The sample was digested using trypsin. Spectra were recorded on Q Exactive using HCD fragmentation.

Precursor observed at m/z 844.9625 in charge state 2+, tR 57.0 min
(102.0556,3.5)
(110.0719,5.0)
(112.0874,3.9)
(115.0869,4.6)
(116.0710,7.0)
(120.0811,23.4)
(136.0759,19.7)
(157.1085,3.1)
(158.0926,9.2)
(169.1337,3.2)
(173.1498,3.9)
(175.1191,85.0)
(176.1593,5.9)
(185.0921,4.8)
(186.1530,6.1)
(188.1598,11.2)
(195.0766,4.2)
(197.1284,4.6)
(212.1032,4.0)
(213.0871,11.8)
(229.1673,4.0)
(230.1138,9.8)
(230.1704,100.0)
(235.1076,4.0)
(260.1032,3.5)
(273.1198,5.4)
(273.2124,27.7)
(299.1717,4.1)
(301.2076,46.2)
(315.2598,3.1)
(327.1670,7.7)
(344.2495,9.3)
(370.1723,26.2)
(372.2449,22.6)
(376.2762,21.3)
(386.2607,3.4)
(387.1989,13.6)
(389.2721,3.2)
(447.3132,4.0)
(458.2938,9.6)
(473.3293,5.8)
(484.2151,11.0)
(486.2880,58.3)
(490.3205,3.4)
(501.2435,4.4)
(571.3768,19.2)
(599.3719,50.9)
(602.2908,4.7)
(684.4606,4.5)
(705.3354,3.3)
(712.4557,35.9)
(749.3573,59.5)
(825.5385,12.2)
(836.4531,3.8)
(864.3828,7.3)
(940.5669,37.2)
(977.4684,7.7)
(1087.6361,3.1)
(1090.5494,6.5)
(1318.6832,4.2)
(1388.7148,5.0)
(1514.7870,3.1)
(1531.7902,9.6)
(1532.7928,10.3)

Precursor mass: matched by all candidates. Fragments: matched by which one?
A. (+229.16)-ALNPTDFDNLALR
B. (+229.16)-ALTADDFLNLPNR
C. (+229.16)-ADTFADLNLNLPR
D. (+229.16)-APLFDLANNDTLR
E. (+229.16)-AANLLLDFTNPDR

(E)

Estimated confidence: 99%
Fragment assignments: 230.1704 whole tag; 175.1191 y(1); 749.3573 y(6); 486.2880 b(3); 599.3719 b(4); 301.2076 b(1); 940.5669 b(7); 712.4557 b(5); 273.2124 a(1); 370.1723 y(3)-NH3; 120.0811 F immonium; 372.2449 b(2); 571.3768 a(4); 387.1989 y(3); 825.5385 b(6); 213.0871 int PD; 484.2151 y(4)-NH3; 458.2938 a(3); 344.2495 a(2); 158.0926 y(1)-NH3; 977.4684 y(8); 864.3828 y(7); 1090.5494 y(9); 273.1198 y(2)-NH3; 1388.7148 y(12); 185.0921 int PD-CO; 602.2908 y(5); 684.4606 a(5); 501.2435 y(4); 299.1717 int ANL; 212.1032 int NP; 112.0874 R-NH3 immonium; 836.4531 precursor-NH3^2+; 1087.6361 b(8); 157.1085 y(1)-H2O